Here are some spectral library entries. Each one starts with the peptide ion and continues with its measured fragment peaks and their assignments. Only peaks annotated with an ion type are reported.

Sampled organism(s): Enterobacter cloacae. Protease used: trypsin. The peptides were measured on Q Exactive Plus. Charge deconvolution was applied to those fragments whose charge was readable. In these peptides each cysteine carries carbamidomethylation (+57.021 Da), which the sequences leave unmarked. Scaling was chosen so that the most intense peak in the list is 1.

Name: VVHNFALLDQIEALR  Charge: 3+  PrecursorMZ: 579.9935
120.081/0.14 imm F
157.134/0.03 int AL-CO
158.092/0.05 y1-NH3
175.119/0.28 y1
185.129/0.03 int AL
201.124/0.04 int LD-CO
229.118/0.11 int LD
244.093/0.13 int DQ
252.110/0.06 int HN
271.176/0.07 y2-NH3
288.203/0.07 y2
333.156/0.04 int NFA
336.203/0.10 b3
357.177/0.07 int LDQ
359.241/0.30 y3
450.247/0.10 b4
470.216/0.05 int HNFA
470.271/0.11 y4-H2O
488.284/1.00 y4
569.322/0.03 a5
597.317/0.20 b5
601.367/0.75 y5
640.358/0.15 a6
651.324/0.04 b6-NH3
668.352/0.71 b6
711.417/0.16 y6-H2O
712.401/0.30 y6-NH3
729.427/0.37 y6
753.443/0.13 a7
764.411/0.05 b7-NH3
781.437/0.74 b7
827.431/0.15 y7-NH3
844.454/0.70 y7
894.523/0.13 b8
957.540/0.17 y8
1009.549/0.15 b9
1137.607/0.09 b10
Probability correct: 99%

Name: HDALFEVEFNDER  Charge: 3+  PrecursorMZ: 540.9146
120.081/1.00 imm F
175.119/0.26 y1
253.093/0.22 b2
304.161/0.72 y2
324.130/0.26 b3
437.215/0.64 b4
533.232/0.30 y4
556.291/0.23 a5
584.284/0.39 b5
680.301/0.96 y5
713.326/0.69 b6
809.340/0.76 y6
908.410/0.23 y7
Probability correct: 99%

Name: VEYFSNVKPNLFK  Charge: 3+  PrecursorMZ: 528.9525
120.081/0.72 imm F
129.103/0.54 y1-H2O
130.087/0.16 y1-NH3
136.076/0.69 imm Y
147.113/0.26 y1
201.124/0.98 a2
202.083/0.11 int SN
204.134/0.04 y3(2+)
212.104/0.07 int PN
229.119/0.45 b2
235.107/0.05 int FS
265.119/0.26 int EY-CO
283.145/0.56 int YF-CO
293.114/0.15 int EY
294.182/0.22 y2
301.152/0.06 int SNV
311.140/0.18 int YF
325.188/0.16 int PNL
349.152/0.06 int FSN
407.267/0.05 y3
448.220/0.05 int FSNV
453.285/0.08 int KPNL
472.258/0.09 int PNLF
618.364/0.86 y5
722.316/0.05 b6-H2O
746.459/0.42 y6
959.572/0.29 y8
1029.576/0.11 y9-NH3
1046.603/1.00 y9
1175.656/0.06 y10-H2O
1193.671/0.62 y10
1339.719/0.05 y11-NH3
1356.737/0.47 y11
1467.765/0.10 y12-H2O
1485.781/0.19 y12
Probability correct: 99%

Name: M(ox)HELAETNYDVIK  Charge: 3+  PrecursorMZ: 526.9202
110.072/0.31 imm H
129.103/1.00 y1-H2O
130.087/0.43 y1-NH3
136.076/0.51 imm Y
147.113/0.82 y1
221.104/0.17 b2-CH4SO
260.198/0.41 y2
285.102/0.68 b2
359.266/0.28 y3
378.167/0.24 int YDV
393.142/0.17 int NYD
414.145/0.97 b3
474.293/0.50 y4
534.270/0.14 b5-CH4SO
598.268/0.99 b5
637.358/0.57 y5
727.312/0.50 b6
734.377/0.30 y6-NH3
751.404/0.77 y6
835.424/0.17 y7-NH3
852.449/0.47 y7
Probability correct: 99%

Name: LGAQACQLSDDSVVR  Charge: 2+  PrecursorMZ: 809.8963
129.066/0.06 int GA
133.043/0.03 imm C(cam)
143.117/0.03 a2
171.113/0.19 b2
175.119/0.19 y1
200.103/0.18 int AQ
232.075/0.03 int AC
242.150/0.17 b3
257.125/0.19 int GAQ
271.138/0.03 int AQA
274.188/0.09 y2
289.095/0.08 int CQ
328.162/0.17 int GAQA
342.213/0.03 a4
353.182/0.10 b4-NH3
360.133/0.05 int QAC
370.209/0.15 b4
373.254/0.03 y3
402.178/0.03 int CQL
413.250/0.04 a5
424.219/0.03 b5-NH3
441.245/0.09 b5
460.288/0.26 y4
575.315/0.24 y5
584.248/0.05 b6-NH3
601.277/0.04 b6
680.316/0.08 y12-H2O(2+)
690.340/0.18 y6
729.329/0.03 b7
777.375/0.93 y7
842.423/0.03 b8
890.457/0.64 y8
1001.495/0.25 y9-NH3
1018.517/0.46 y9
1160.530/0.03 y10-H2O
1161.511/0.05 y10-NH3
1178.547/1.00 y10
1232.555/0.04 y11-NH3
1249.586/1.00 y11
1360.608/0.07 y12-NH3
1377.643/0.05 y12
Probability correct: 99%